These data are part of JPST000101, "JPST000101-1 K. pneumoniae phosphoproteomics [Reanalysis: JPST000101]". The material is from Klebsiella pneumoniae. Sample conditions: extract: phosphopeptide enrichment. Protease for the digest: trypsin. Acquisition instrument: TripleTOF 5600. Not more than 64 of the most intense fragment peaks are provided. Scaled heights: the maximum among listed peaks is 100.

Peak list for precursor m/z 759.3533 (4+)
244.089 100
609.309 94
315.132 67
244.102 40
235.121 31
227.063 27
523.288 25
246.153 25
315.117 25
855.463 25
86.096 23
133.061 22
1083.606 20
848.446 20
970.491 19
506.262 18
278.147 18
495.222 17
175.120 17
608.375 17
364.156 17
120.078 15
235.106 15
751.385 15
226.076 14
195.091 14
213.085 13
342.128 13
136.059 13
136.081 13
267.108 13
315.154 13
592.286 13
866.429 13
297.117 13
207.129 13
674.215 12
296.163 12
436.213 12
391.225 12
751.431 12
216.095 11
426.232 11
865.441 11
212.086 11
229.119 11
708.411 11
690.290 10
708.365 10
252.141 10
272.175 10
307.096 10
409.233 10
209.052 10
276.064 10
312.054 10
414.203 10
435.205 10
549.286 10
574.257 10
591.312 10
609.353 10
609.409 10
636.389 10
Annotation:
86.096: imm L/I
120.078: imm F
175.120: y1
216.095: a2
227.063: b2-NH3
229.119: internal LD
235.121: internal PH
244.089: b2
246.153: y2
267.108: internal HE
276.064: internal C(+57.02)D
296.163: internal PPT
297.117: b3-H2O
315.132: b3
414.203: b4
495.222: y4-NH3
523.288: internal PPTIN
592.286: y5-NH3
609.309: y5
674.215: internal PDEGC(+57.02)D
708.365: y6
855.463: y7
970.491: y8
Rank 1: DQAVPPTINLDNPDEGC(+57.02)DLDFVPHEAR, probability 90%
Elemental formula: C129H196N36O47S; Monoisotopic mass: 3033.3774 Da; Error: +2.2 ppm; Share of listed intensity explained: 52%; Bond coverage: 9 of 26; Neutral mass: 3033.384 Da; Residues the ladder does not order: D1-Q2, P5-L19, P23-E25